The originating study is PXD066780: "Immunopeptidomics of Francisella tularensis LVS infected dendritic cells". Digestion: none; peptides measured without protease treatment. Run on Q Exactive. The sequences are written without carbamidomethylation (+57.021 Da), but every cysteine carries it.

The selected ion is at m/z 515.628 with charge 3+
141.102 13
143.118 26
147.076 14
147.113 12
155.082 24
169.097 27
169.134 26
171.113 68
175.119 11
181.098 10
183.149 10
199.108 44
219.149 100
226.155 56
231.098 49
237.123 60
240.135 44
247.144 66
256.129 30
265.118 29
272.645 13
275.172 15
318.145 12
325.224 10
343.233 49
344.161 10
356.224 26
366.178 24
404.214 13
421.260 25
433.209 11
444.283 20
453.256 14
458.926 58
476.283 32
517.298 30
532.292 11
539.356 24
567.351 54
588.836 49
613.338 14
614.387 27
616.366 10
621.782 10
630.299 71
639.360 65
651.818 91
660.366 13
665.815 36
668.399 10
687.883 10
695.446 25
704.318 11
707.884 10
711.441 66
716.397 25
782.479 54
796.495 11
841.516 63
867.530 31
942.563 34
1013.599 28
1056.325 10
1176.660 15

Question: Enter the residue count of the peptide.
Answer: 15 amino acid residues.

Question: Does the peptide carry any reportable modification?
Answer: Modifications to report: none.

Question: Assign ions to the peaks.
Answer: 147.076 y2 +AG; 275.172 y3 +K; 404.214 y4 +E; 517.298 y5 +L; 616.366 y6 +V; 841.516 y8 +PK; 421.260 y8^2; 942.563 y9 +T; 1013.599 y10 +A; 1176.660 y11 +Y; 588.836 y11^2; 639.360 y12^2 +T; 687.883 y13^2 +P; 458.926 y13^3; 716.397 y14^2 +G; 171.113 b2 +LG; 707.884 y14-17^2; 143.118 a2; 256.129 internal GPT; 325.224 internal PKV; 433.209 internal PTYA; 567.351 internal PKVLE; 695.446 internal PKVLEK

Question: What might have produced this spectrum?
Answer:
1) LGPTYATPKVLEKAG, 99%